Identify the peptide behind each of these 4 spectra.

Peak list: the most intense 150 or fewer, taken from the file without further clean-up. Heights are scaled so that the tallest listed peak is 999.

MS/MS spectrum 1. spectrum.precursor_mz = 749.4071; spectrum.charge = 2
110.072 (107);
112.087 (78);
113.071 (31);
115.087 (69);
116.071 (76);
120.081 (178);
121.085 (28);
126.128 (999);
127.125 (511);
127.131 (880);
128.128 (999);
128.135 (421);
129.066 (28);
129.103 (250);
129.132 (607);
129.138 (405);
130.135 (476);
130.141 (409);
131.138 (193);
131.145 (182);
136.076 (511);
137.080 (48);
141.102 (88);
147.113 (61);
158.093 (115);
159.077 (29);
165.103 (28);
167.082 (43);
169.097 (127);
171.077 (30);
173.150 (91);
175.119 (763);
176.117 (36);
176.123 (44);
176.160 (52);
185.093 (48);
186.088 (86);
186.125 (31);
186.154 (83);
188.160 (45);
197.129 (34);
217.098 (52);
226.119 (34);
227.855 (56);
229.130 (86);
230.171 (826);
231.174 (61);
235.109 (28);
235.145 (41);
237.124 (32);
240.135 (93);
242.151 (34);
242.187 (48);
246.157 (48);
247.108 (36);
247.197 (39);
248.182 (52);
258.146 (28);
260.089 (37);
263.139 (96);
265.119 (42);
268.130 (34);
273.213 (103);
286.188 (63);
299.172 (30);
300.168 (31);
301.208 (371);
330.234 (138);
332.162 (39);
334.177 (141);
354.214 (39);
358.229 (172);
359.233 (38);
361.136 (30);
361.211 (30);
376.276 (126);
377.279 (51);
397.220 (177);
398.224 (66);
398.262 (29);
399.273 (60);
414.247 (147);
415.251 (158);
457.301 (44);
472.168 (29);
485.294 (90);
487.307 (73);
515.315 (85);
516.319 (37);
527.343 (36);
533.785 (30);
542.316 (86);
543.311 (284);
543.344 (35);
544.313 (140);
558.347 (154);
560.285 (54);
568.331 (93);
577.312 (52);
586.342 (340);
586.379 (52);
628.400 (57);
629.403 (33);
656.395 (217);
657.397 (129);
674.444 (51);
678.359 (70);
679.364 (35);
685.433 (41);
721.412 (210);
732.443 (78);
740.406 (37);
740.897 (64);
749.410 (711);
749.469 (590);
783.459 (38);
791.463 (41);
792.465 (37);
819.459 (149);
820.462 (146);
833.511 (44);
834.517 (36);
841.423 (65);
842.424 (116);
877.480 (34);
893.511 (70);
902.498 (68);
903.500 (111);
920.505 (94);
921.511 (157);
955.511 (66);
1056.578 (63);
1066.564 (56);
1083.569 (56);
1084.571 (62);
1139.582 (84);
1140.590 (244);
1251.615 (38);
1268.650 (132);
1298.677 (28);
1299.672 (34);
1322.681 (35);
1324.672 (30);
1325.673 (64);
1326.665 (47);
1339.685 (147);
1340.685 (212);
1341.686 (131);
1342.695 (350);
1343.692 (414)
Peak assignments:
y1 175.119
y2 246.157
y4 414.247
y5 577.312
y6 678.359
y7 841.423
y10 1139.582
b1 358.229
b2 415.251
b3 543.311
b4 656.395
b5 819.459
b6 920.505
b7 1083.569
y1-NH3 158.093
y2-NH3 229.130
y3-NH3 300.168
y4-NH3 397.220
y5-NH3 560.285
b6-H2O 902.498
a1 330.234
a3 515.315
a4 628.400
a5 791.463
int. PAA 240.135
int. GQI 299.172
int. YPA 332.162
R-NH3 immonium 112.087
Y immonium 136.076
cleaved tag 230.171
reporter 126.128
reporter 127.125
reporter 127.131
reporter 128.128
reporter 128.135
reporter 129.132
reporter 129.138
reporter 130.135
reporter 130.141
reporter 131.138
reporter 131.145
Y immonium M+1 137.080
y1 M+1 176.123
cleaved tag M+1 231.174
b1 M+1 359.233
y4-NH3 M+1 398.224
a3 M+1 516.319
b3 M+1 544.313
a4 M+1 629.403
b4 M+1 657.397
y6 M+1 679.364
a5 M+1 792.465
b5 M+1 820.462
y7 M+1 842.424
b6-H2O M+1 903.500
b6 M+1 921.511
b7 M+1 1084.571
y10 M+1 1140.590
Peptide matches:
  [+229.1629]-QGQIYTYPAAR isolated at M+1, probability 0.99
PTMs: a TMT 6/10/11-plex tag on the N-terminus; Calculated monoisotopic mass: 1495.7986 Da

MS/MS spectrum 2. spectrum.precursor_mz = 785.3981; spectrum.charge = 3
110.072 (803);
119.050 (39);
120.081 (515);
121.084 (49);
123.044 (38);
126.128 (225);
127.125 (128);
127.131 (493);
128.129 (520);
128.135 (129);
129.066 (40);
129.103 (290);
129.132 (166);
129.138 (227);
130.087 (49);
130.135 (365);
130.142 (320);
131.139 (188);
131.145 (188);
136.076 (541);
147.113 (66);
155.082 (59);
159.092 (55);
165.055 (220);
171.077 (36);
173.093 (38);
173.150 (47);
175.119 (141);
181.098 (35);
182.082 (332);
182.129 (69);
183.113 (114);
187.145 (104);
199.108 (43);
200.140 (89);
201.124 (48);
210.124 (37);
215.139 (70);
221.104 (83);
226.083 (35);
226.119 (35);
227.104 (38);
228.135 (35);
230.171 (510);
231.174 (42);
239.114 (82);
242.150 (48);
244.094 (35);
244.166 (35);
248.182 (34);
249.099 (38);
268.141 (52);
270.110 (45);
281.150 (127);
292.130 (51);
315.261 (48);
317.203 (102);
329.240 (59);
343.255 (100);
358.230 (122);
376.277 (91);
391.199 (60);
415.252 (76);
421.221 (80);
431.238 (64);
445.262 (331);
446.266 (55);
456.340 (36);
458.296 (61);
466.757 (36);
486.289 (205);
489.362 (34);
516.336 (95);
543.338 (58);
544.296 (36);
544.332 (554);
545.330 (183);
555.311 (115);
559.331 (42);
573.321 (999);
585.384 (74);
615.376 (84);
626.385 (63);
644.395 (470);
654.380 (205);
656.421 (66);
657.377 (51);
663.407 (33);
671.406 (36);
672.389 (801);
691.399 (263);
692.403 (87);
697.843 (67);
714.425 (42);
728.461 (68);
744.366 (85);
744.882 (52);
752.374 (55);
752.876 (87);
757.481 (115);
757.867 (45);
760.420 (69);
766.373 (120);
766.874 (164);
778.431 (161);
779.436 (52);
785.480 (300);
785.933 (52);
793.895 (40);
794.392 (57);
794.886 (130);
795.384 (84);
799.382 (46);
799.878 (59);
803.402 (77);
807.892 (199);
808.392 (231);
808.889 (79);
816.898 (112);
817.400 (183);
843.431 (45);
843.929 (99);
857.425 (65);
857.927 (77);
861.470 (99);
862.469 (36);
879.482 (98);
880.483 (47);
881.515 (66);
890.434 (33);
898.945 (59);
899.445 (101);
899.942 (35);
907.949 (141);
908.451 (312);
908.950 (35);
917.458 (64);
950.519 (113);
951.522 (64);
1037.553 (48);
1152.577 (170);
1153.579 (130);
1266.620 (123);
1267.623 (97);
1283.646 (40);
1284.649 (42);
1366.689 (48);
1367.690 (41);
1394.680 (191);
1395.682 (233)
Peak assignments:
y1 182.082
y2 281.150
b1 317.203
b2 445.262
b3 544.332
b4 691.399
b5 778.431
b6 879.482
b7 950.519
b8 1037.553
b9 1152.577
b10 1266.620
b11 1394.680
b12++ 766.373
b13++ 816.898
y3-H2O 391.199
b5-H2O 760.420
b6-H2O 861.470
b13-H2O++ 807.892
b14-H2O++ 857.425
b15-H2O++ 907.949
a3 516.336
a4 663.407
a11 1366.689
int. TA-H2O 155.082
int. TA 173.093
int. TV-H2O 183.113
int. TI-CO 187.145
int. QV-CO 200.140
int. TV 201.124
int. TI 215.139
int. HT-H2O 221.104
int. QV 228.135
int. HT 239.114
int. IQ 242.150
H immonium 110.072
F immonium 120.081
Y immonium 136.076
cleaved tag 230.171
reporter 126.128
reporter 127.125
reporter 127.131
reporter 128.129
reporter 128.135
reporter 129.132
reporter 129.138
reporter 130.135
reporter 130.142
reporter 131.139
reporter 131.145
F immonium M+1 121.084
cleaved tag M+1 231.174
b2 M+1 446.266
b4 M+1 692.403
b12++ M+1 766.874
b5 M+1 779.436
b13-H2O++ M+1 808.392
b13-H2O++ M+2 808.889
b13++ M+1 817.400
b14-H2O++ M+1 857.927
b6-H2O M+1 862.469
b6 M+1 880.483
b7 M+1 951.522
b9 M+1 1153.579
b10 M+1 1267.623
a11 M+1 1367.690
b11 M+1 1395.682
Peptide matches:
  [+229.1629]-SQVFSTASDNQHTVTIQVY, probability 0.99
PTMs: a TMT 6/10/11-plex tag on the N-terminus; Calculated monoisotopic mass: 2353.1753 Da; Precursor mass error: -1.2 ppm

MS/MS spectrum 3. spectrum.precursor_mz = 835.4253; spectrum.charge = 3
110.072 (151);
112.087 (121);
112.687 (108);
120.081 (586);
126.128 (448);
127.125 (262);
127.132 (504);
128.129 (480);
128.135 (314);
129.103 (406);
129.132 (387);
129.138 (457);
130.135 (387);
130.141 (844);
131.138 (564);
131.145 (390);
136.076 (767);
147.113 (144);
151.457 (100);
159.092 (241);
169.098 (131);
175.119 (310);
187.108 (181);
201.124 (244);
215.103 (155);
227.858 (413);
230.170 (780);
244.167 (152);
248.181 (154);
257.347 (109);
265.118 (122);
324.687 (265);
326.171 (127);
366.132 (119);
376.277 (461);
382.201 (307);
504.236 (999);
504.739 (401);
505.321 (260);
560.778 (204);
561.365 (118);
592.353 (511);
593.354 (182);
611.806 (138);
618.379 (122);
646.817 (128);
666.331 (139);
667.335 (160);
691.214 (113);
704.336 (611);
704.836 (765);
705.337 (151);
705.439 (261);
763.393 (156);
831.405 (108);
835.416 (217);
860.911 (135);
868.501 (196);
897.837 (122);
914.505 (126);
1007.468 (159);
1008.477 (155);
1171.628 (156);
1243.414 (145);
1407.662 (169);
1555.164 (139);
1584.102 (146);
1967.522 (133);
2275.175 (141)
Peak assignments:
y1 376.277
y2 505.321
y3 592.353
y4 705.439
y5 868.501
b3++ 324.687
b4 763.393
b4++ 382.201
b6 1007.468
b6++ 504.236
b7++ 560.778
b9++ 646.817
b10 1407.662
b10++ 704.336
int. DV-CO 187.108
int. LS 201.124
int. DV 215.103
R-NH3 immonium 112.087
F immonium 120.081
Y immonium 136.076
cleaved tag 230.170
reporter 126.128
reporter 127.125
reporter 127.132
reporter 128.129
reporter 128.135
reporter 129.132
reporter 129.138
reporter 130.135
reporter 130.141
reporter 131.138
reporter 131.145
b6++ M+1 504.739
y3 M+1 593.354
b10++ M+1 704.836
b10++ M+2 705.337
b6 M+1 1008.477
Peptide matches:
  [+229.1629]-RFDDEDITADVEYLSEK[+229.1629] isolated at M+1, probability 0.99
PTMs: a TMT 6/10/11-plex tag on the N-terminus and a TMT 6/10/11-plex tag on K17; Calculated monoisotopic mass: 2502.2532 Da

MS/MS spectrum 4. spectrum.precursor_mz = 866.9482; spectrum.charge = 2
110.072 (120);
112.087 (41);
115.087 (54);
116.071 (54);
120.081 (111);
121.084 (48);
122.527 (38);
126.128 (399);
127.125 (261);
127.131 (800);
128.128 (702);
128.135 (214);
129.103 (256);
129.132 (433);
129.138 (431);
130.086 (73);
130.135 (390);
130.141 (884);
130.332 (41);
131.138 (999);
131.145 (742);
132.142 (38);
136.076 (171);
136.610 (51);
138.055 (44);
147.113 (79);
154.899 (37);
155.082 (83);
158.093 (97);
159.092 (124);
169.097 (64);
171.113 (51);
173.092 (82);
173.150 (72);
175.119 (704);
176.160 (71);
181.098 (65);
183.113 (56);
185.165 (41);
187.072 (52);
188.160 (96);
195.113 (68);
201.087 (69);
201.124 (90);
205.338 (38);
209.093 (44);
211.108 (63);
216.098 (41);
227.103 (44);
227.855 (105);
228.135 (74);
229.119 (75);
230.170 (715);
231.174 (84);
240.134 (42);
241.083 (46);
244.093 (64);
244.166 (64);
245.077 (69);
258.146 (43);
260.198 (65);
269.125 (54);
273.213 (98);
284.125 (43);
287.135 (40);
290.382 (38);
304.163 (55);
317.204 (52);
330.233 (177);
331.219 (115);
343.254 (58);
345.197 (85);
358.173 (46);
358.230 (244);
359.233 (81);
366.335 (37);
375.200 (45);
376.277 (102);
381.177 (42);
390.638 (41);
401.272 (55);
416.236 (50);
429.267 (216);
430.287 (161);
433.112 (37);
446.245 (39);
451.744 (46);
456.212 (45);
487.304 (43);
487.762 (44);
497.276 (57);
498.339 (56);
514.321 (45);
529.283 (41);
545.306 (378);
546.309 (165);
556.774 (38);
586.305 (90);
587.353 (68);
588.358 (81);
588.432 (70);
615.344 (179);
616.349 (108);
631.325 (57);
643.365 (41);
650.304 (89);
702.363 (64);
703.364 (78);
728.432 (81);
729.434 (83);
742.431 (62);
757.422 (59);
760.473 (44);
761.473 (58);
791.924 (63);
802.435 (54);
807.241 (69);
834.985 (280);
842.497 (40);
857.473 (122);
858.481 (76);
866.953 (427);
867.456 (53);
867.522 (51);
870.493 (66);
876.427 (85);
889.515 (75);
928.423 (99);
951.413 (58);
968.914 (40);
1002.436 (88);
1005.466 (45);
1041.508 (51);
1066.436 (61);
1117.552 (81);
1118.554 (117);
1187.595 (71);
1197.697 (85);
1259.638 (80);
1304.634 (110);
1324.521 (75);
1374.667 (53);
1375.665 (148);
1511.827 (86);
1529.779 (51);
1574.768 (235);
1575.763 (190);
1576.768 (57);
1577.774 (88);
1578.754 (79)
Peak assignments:
y1 175.119
y2 304.163
y3 375.200
y5 545.306
y10 1117.552
y12 1374.667
b1 358.230
b2 429.267
b3 615.344
b4 728.432
b5 857.473
b8 1187.595
y1-NH3 158.093
y2-NH3 287.135
y3-NH3 358.173
a1 330.233
a2 401.272
a3 587.353
R-NH3 immonium 112.087
W immonium 159.092
cleaved tag 230.170
reporter 126.128
reporter 127.125
reporter 127.131
reporter 128.128
reporter 128.135
reporter 129.132
reporter 129.138
reporter 130.135
reporter 130.141
reporter 131.138
reporter 131.145
reporter M+1 132.142
cleaved tag M+1 231.174
b1 M+1 359.233
y5 M+1 546.309
a3 M+1 588.358
b3 M+1 616.349
b4 M+1 729.434
b5 M+1 858.481
y10 M+1 1118.554
y12 M+1 1375.665
Peptide matches:
  [+229.1629]-QAWIENTDAVAER isolated at M+1, probability 0.99
PTMs: a TMT 6/10/11-plex tag on the N-terminus; Calculated monoisotopic mass: 1730.8791 Da

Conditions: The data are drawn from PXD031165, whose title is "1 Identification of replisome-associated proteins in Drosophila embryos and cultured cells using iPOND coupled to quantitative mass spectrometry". In terms of species, the sample is from Drosophila melanogaster. The sample: extract: iPOND streptavidin pull-down of EdU-labelled nascent chromatin; multiplexed conditions: EdU pulse and thymidine chase replicates. The enzyme used for digestion was trypsin. Precursors were fragmented using HCD.